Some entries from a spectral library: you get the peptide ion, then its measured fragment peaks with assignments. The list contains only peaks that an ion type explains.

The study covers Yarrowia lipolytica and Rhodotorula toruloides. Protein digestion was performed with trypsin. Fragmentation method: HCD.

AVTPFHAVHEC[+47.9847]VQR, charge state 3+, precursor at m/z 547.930
- 110.070 ... 9 [immonium H]
- 143.117 ... 82 [a2]
- 171.112 ... 46 [b2]
- 175.118 ... 91 [y1]
- 272.160 ... 17 [b3]
- 286.151 ... 14 [y2-NH3]
- 303.177 ... 100 [y2]
- 402.243 ... 20 [y3]
- 453.228 ... 7 [internal PFHA]
- 457.549 ... 7 [y11 3+]
- 491.229 ... 16 [y12 3+]
- 536.263 ... 11 [b10-H2O 2+]
- 541.933 ... 12 [prec-H2O 3+]
- 545.276 ... 12 [b10 2+]
- 552.296 ... 10 [internal PFHAV]
- 553.246 ... 6 [y4]
- 563.759 ... 12 [y9 2+]
- 620.778 ... 7 [b11 2+]
- 637.294 ... 13 [y10 2+]
- 653.342 ... 8 [b6]
- 676.818 ... 7 [y11-H2O 2+]
- 677.308 ... 14 [y11-NH3 2+]
- 685.820 ... 81 [y11 2+]
- 727.335 ... 6 [y12-H2O 2+]
- 727.832 ... 13 [y12-NH3 2+]
- 736.344 ... 79 [y12 2+]
- 819.347 ... 18 [y6]
- 918.411 ... 7 [y7]
- 989.453 ... 9 [y8]
Reliability: 90%

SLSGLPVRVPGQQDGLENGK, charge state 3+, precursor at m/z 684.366
- 173.128 ... 20 [a2]
- 201.123 ... 7 [b2]
- 204.134 ... 1 [y2]
- 258.145 ... 1 [internal LSG]
- 288.155 ... 1 [b3]
- 318.177 ... 3 [y3]
- 327.166 ... 6 [b4-H2O]
- 345.177 ... 3 [b4]
- 430.267 ... 6 [a5]
- 440.251 ... 4 [b5-H2O]
- 447.220 ... 1 [y4]
- 452.298 ... 2 [internal PVRV]
- 458.261 ... 3 [b5]
- 571.776 ... 2 [y11 2+]
- 617.326 ... 4 [y6]
- 678.363 ... 2 [prec-H2O 3+]
- 699.361 ... 2 [y13 2+]
- 732.352 ... 2 [y7]
- 748.897 ... 1 [y14 2+]
- 788.414 ... 3 [y15-H2O 2+]
- 788.908 ... 6 [y15-NH3 2+]
- 797.421 ... 100 [y15 2+]
- 853.962 ... 4 [y16 2+]
- 860.409 ... 1 [y8]
- 882.474 ... 12 [y17 2+]
- 909.546 ... 1 [b9]
- 916.983 ... 2 [y18-H2O 2+]
- 917.479 ... 3 [y18-NH3 2+]
- 925.989 ... 51 [y18 2+]
- 1142.542 ... 3 [y11]
Reliability: 99%

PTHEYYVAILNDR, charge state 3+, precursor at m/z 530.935
- 110.070 ... 8 [immonium H]
- 136.075 ... 26 [immonium Y]
- 175.118 ... 17 [y1]
- 314.640 ... 7 [b5 2+]
- 315.681 ... 6 [y5 2+]
- 387.163 ... 5 [y3-NH3]
- 396.169 ... 15 [b6 2+]
- 404.188 ... 38 [y3]
- 445.705 ... 10 [b7 2+]
- 465.207 ... 11 [b4]
- 481.222 ... 6 [b8 2+]
- 517.272 ... 97 [y4]
- 600.275 ... 5 [a5]
- 628.271 ... 27 [b5]
- 630.356 ... 62 [y5]
- 701.393 ... 100 [y6]
- 763.341 ... 10 [a6]
- 773.331 ... 6 [b6-H2O]
- 791.335 ... 72 [b6]
- 800.461 ... 11 [y7]
- 890.403 ... 25 [b7]
- 961.441 ... 51 [b8]
- 1074.517 ... 7 [b9]
Reliability: 99%